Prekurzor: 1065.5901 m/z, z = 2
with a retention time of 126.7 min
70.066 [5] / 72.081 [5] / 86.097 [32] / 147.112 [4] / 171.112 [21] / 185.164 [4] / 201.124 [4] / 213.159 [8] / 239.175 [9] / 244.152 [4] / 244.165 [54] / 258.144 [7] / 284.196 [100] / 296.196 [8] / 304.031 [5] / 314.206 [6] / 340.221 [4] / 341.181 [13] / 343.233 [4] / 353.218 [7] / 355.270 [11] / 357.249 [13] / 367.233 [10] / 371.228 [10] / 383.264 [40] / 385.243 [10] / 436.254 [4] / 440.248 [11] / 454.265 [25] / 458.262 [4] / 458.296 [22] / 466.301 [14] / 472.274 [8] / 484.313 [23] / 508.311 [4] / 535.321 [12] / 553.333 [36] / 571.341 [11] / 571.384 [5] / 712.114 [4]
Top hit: AVIVTSPSDNGIYELITLPK [high]
Monoisotopic mass: 2129.1620 Da
Error: +1.7 ppm
Explained intensity: 74%
Protein: Coatomer subunit alpha (CNAG_03554, J9VR74)
Residues: 385-404
Protein's organism: Cryptococcus neoformans
Residues the ladder does not order: A1-V2, P7-L15
Peak assignments: 70.07 -> imm(P), 72.08 -> imm(V), 86.10 -> imm(L/I), 147.11 -> y1, 171.11 -> b2, 185.16 -> internal VI-CO, 201.12 -> internal VT, 213.16 -> internal VI, 244.17 -> y2, 284.20 -> b3, 296.20 -> internal IVT-H2O, 314.21 -> internal IVT, 340.22 -> y3-NH3, 355.27 -> a4, 357.25 -> y3, 383.26 -> b4, 458.30 -> y4, 466.30 -> b5-H2O, 484.31 -> b5, 553.33 -> b6-H2O, 571.34 -> b6, 571.38 -> y5

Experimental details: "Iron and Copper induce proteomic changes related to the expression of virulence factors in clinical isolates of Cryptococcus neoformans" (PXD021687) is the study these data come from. Sample from Cryptococcus neoformans VNI. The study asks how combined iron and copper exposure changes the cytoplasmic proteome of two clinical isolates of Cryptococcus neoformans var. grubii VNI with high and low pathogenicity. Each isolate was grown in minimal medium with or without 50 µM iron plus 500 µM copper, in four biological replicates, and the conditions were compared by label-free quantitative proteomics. Experimental condition: strain: clinical isolate 2807 (VNI); material: cytoplasmic protein extract of yeast cells; medium: minimal medium. The digest was prepared with trypsin. The peptides were measured on Q Exactive HF.